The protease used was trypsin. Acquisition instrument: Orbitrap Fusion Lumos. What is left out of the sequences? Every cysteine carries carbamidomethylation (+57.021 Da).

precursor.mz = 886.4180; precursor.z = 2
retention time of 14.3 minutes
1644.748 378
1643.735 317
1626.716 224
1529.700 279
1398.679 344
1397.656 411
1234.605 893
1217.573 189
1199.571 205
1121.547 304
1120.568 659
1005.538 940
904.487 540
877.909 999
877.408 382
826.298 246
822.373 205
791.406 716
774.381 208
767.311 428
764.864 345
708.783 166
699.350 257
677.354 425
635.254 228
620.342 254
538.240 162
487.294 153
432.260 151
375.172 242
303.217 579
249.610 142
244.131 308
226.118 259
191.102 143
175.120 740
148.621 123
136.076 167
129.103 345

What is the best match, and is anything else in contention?
KDMYNDTLNGSTEKR
Confidence in the match: high, 99%

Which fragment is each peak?
136.08 (imm Y), 175.12 (y1), 226.12 (b2-H2O), 244.13 (b2), 303.22 (y2), 375.17 (b3), 432.26 (y3), 538.24 (b4), 620.34 (y5), 635.25 (b5-NH3), 677.35 (y6), 699.35 (y12++), 764.86 (y13++), 767.31 (b6), 774.38 (y7-NH3), 791.41 (y7), 822.37 (y14++), 877.41 (precursor-H2O++), 877.91 (precursor-NH3++), 904.49 (y8), 1005.54 (y9), 1120.57 (y10), 1217.57 (y11-NH3), 1234.61 (y11), 1397.66 (y12), 1626.72 (y14-NH3), 1643.74 (y14), 1644.75 (y14 iso1)

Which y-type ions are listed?
y1, y2, y3, y5, y6, y7, y8, y9, y10, y11, y12, y13 and y14.

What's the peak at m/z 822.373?
Peak m/z 822.373 -> y14++: the last 14 residues (DMYNDTLNGSTEKR), charge 2+.

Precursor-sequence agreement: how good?
Error +0.4 ppm vs. calculated m/z 886.4176.

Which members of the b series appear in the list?
b2, b3, b4 and b6.